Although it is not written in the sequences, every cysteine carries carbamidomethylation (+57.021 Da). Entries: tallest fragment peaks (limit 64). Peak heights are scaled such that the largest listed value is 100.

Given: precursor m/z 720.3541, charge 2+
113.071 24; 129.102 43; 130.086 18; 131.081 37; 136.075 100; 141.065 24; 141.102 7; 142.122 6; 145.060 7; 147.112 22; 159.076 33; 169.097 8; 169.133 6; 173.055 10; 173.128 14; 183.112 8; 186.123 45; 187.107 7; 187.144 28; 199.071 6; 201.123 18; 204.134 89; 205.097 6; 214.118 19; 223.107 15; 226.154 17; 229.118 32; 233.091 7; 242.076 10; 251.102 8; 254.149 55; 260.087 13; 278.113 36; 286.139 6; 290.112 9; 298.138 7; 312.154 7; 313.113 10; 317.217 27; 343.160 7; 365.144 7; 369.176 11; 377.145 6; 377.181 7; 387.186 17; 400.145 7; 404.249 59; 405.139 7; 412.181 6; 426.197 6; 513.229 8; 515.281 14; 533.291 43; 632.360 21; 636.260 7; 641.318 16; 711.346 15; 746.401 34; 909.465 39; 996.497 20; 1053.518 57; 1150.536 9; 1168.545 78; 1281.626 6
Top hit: GTIDGSYNVESLGK - 99%
Elemental formula: C61H98N16O24
Precursor error: -0.2 ppm
Share of listed intensity explained: 87%
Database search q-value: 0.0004
Measured neutral mass: 1438.694 Da
Order not fixed by the main ion series: G1-T2
Peak annotations:
imm. Y: 136.08
y2: 204.13
y11: 1168.55
y4: 404.25
y10: 1053.52
b3-H2O: 254.15
y2-H2O: 186.12
y1-H2O: 129.10
y5: 533.29
y8: 909.47
a2: 131.08
int. YN: 278.11
y7: 746.40
b2: 159.08
int. ID: 229.12
y3: 317.22
b2-H2O: 141.07
y1: 147.11
y6: 632.36
y9: 996.50
int. NV: 214.12
int. SL: 201.12
y1-NH3: 130.09
b4: 387.19
y12 2+: 641.32
int. SY-CO: 223.11
precursor-H2O 2+: 711.35
int. SL-CO: 173.13
y5-H2O: 515.28
int. DGS: 260.09
b4-H2O: 369.18
int. DG: 173.06
int. DGS-H2O: 242.08
y11-H2O: 1150.54
int. SY: 251.10
int. SL-H2O: 183.11
b6-H2O: 513.23
int. SYN: 365.14
int. NVE: 343.16
int. YNV: 377.18
y2-NH3: 187.11
int. GS: 145.06
int. SY-H2O: 233.09
int. IDG: 286.14
y12: 1281.63
b5-H2O: 426.20

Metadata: This one is from Brugia malayi. The sample: material: microfilariae; time: microfilariae; treatment: PNGase F deglycosylation in 18O water; extract: total tryptic peptides (no enrichment). Digestion of the proteins employed trypsin. Fragmentation was carried out by HCD, with Q Exactive as the instrument.